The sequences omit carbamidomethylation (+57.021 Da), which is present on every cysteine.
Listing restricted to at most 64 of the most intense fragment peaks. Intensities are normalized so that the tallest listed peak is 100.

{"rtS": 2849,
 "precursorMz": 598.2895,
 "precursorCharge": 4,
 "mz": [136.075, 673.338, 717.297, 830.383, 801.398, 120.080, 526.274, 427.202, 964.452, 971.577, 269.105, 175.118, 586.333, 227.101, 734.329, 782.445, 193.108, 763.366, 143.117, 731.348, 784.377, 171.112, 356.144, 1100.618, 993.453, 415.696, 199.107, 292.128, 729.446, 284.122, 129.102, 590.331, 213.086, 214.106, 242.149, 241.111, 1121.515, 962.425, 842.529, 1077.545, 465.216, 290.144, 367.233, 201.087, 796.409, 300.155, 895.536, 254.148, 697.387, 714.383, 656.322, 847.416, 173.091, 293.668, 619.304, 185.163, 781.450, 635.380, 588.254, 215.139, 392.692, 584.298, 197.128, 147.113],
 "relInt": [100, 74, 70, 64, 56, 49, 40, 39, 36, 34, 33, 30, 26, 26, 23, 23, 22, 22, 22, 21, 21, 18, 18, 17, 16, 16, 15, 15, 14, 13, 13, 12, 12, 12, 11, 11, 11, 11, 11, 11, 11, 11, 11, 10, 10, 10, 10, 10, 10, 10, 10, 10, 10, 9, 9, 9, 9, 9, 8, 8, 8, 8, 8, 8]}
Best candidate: AVAPSSALEPDAFTADLDENQTK
Reliability: 90%
Precursor error: +0.2 ppm | Bonds covered: 9 of 22 | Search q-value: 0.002 | Precursor neutral mass: 2389.129 Da
Matched peaks:
m/z 147.113: y1
m/z 619.304: y5
m/z 734.329: y6
m/z 847.416: y7
m/z 962.425: y8
m/z 171.112: b2
m/z 242.149: b3
m/z 584.298: b7
m/z 697.387: b8
m/z 129.102: y1-H2O
m/z 717.297: y6-NH3
m/z 830.383: y7-NH3
m/z 415.696: y7-NH3^2
m/z 143.117: a2
m/z 284.122: int. PDA
m/z 300.155: int. ADL
m/z 120.080: imm. F

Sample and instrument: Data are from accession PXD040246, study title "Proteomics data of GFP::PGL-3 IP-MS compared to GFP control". The origin of the sample is Caenorhabditis elegans. Sample conditions: material: embryos; treatment: heat stress (26 °C); extract: GFP-Trap immunoprecipitation. The digesting enzyme was trypsin. Instrument: Orbitrap Exploris 480 (fragmentation by HCD).